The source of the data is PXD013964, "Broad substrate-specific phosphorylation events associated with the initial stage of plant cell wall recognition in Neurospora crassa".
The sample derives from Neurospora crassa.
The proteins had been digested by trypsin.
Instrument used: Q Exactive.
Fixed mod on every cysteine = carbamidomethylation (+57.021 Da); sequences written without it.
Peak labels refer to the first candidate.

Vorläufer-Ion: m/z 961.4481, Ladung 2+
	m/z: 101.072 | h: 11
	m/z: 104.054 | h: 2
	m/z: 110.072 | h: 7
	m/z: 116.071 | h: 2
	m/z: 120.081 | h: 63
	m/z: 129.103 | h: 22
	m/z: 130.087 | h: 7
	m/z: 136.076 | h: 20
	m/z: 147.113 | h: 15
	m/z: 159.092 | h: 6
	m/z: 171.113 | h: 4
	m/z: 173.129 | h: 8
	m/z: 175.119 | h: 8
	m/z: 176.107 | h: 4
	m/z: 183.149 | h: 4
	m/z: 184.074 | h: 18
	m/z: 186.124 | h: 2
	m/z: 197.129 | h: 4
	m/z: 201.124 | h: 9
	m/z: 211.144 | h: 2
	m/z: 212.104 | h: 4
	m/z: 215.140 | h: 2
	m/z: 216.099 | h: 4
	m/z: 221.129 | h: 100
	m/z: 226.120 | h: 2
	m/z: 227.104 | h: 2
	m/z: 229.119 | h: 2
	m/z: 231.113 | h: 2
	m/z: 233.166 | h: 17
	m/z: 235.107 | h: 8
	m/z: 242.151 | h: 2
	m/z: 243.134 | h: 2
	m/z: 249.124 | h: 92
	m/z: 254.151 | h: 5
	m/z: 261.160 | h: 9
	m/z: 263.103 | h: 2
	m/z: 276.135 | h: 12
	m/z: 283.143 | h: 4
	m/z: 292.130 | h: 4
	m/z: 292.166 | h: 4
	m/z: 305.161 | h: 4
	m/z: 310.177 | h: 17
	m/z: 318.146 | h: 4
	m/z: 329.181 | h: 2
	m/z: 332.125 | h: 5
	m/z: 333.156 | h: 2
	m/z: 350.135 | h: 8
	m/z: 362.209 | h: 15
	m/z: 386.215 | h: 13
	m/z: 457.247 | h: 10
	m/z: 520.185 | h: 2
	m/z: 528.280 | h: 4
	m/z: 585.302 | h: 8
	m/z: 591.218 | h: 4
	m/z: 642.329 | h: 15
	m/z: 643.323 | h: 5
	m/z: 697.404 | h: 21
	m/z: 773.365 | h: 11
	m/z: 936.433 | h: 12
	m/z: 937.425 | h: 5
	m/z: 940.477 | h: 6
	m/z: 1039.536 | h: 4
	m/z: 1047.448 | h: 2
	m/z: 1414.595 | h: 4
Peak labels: 147.11 y1+ | 310.18 y2+ | 457.25 y3+ | 528.28 y4+ | 585.30 y5+ | 642.33 y6+ | 773.37 y7+ | 936.43 y8+ | 249.12 b2+ | 362.21 b3+ | 129.10 y1-H2O+ | 130.09 y1-NH3+ | 292.17 y2-H2O+ | 1047.45 y9-NH3+ | 231.11 b2-H2O+ | 221.13 a2+ | 233.17 internal FI-CO | 235.11 internal FS | 261.16 internal FI | 263.10 internal DF | 276.14 internal FQ | 292.13 internal QY | 332.13 internal FSD-H2O | 333.16 internal GGAF | 350.14 internal FSD | 101.07 immonium Q | 104.05 immonium M | 120.08 immonium F | 136.08 immonium Y
Top candidate: TFIFSDFQYMGGAFYK
Confidence in the match: 99%
Other candidates: none
Modified residues: none
Chemical formula: C94H124N18O24S
Bond coverage: 10 of 15
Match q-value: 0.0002
Protein's organism: Neurospora crassa
Measured neutral mass: 1920.882 Da
Order not shown by the fragments: T1-F2, F4-Q8